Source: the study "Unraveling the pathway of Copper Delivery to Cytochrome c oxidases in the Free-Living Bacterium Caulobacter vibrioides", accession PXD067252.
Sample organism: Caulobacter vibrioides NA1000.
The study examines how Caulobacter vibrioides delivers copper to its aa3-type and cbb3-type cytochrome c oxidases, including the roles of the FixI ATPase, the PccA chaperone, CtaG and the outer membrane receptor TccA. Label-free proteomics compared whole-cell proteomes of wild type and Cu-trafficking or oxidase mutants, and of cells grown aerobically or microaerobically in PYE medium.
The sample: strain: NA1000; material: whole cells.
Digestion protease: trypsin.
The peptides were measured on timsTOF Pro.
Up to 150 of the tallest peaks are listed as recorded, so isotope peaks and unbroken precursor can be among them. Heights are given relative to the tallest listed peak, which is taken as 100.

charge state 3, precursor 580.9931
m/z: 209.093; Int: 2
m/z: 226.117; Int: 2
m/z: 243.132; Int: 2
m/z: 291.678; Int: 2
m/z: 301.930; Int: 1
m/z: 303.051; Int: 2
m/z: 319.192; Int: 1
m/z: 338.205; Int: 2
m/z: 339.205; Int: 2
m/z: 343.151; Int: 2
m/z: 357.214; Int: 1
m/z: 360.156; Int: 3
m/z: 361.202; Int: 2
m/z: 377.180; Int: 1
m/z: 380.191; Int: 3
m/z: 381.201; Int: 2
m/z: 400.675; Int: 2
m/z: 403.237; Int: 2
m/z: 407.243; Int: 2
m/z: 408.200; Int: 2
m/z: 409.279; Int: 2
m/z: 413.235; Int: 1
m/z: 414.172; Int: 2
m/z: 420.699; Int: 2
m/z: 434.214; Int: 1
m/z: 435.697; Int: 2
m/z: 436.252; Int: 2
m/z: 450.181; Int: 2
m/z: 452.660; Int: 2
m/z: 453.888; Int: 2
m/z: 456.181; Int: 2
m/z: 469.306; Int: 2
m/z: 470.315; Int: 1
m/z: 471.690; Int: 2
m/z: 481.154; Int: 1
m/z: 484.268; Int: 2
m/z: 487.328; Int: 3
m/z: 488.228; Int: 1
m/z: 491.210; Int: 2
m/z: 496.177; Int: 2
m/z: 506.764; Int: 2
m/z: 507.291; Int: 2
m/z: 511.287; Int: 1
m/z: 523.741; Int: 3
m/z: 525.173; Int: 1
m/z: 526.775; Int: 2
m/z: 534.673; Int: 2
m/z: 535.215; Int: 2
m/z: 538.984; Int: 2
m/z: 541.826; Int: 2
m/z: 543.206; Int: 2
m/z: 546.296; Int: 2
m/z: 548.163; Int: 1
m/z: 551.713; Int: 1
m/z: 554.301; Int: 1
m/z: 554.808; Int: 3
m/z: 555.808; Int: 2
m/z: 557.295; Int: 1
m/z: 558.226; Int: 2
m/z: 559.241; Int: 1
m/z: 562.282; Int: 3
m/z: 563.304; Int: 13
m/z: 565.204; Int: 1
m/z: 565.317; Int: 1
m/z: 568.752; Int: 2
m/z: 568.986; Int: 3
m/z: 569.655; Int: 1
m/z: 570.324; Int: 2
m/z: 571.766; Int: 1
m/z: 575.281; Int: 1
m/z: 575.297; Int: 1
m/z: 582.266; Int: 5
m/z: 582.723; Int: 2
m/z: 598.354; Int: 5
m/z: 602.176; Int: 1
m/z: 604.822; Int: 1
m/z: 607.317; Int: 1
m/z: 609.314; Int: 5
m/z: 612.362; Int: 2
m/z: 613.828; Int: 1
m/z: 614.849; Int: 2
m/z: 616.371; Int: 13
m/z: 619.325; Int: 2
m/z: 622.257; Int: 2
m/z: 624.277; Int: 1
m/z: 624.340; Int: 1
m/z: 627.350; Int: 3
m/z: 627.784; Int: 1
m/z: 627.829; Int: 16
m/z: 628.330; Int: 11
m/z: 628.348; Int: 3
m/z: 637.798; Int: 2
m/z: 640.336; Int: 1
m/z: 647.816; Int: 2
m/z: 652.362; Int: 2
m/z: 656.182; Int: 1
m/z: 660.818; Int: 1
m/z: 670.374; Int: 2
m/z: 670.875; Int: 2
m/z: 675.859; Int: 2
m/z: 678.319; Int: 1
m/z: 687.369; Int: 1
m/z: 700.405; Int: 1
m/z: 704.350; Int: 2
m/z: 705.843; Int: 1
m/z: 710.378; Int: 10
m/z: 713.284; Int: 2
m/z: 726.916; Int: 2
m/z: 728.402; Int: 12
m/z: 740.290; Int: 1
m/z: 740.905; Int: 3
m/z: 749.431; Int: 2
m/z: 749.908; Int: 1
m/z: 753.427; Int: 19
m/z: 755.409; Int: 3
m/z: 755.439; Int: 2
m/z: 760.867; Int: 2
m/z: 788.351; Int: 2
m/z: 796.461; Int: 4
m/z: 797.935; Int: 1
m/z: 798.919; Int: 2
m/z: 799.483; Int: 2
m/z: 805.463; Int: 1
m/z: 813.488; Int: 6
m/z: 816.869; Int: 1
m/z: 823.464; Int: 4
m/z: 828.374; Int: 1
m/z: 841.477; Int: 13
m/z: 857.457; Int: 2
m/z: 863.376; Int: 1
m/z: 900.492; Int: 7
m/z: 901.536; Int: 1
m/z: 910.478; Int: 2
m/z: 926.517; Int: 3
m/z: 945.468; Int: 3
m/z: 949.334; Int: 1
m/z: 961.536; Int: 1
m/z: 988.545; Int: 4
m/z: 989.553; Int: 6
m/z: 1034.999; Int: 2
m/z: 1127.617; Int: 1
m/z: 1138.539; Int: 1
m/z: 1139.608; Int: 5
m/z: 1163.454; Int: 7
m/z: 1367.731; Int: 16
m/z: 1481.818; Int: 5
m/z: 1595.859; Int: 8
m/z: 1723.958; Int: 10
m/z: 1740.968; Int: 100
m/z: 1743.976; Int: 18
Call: ELRDITLFHELLNK, 0.99
Monoisotopic mass: 1739.9570 Da
Error: +0.3 ppm
Explained intensity: 51%
Backbone bonds with an ion: 10 of 13
Source protein: Lysophospholipid acyltransferase (CCNA_03647, A0A0H3CCR3)
Residues: 232-245
Protein's organism: Caulobacter vibrioides
Order not shown by the fragments: E1-L2, R3-I5
Fragment annotation: {"243.132": "b2", "357.214": "y3-17", "380.191": "HEL internal", "487.328": "y4", "507.291": "y8^2", "554.301": "b9-18^2", "563.304": "b9^2", "598.354": "y5-18", "616.371": "y5", "619.325": "b10-17^2", "627.350": "b5", "627.829": "b10^2", "628.330": "b10^2 13C", "675.859": "b11-17^2", "710.378": "b6-18", "728.402": "b6", "740.905": "b12^2", "749.908": "y12^2", "753.427": "y6", "797.935": "b13^2", "823.464": "b7-18", "841.477": "b7", "900.492": "y7", "988.545": "b8", "1367.731": "b11", "1481.818": "y12-17", "1740.968": "precursor"}